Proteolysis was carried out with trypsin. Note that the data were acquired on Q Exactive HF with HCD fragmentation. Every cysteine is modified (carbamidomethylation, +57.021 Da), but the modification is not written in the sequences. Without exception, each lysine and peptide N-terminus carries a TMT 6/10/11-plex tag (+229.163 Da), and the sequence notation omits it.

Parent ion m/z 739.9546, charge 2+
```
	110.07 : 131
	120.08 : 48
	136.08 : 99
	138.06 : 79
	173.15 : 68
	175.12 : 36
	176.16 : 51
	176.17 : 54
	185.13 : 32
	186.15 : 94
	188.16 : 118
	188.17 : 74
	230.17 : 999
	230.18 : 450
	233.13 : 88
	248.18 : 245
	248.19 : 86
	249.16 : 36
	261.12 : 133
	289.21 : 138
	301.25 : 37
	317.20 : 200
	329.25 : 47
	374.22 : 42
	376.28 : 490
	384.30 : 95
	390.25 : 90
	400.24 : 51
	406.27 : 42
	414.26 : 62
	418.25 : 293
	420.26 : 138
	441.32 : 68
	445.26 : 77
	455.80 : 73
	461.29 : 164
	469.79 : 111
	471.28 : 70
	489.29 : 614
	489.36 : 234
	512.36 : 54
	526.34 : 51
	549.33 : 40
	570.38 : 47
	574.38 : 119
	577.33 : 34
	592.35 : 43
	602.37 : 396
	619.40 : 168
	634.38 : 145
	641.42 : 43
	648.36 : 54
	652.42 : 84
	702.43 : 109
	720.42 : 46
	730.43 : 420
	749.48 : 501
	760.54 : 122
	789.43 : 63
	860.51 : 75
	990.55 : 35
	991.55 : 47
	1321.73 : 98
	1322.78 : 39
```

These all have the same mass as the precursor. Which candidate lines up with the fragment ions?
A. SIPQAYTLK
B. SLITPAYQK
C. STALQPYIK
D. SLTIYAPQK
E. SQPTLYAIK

STALQPYIK, labeled C.

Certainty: near certain, 99%
Fragment annotation:
376.28: y1
489.36: y2
652.42: y3
749.48: y4
317.20: b1
418.25: b2
489.29: b3
602.37: b4
730.43: b5
990.55: b7
860.51: y5-NH3
400.24: b2-H2O
471.28: b3-H2O
289.21: a1
390.25: a2
461.29: a3
574.38: a4
702.43: a5
185.13: int. AL
233.13: int. PY-CO
261.12: int. PY
136.08: imm(Y)
230.17: intact tag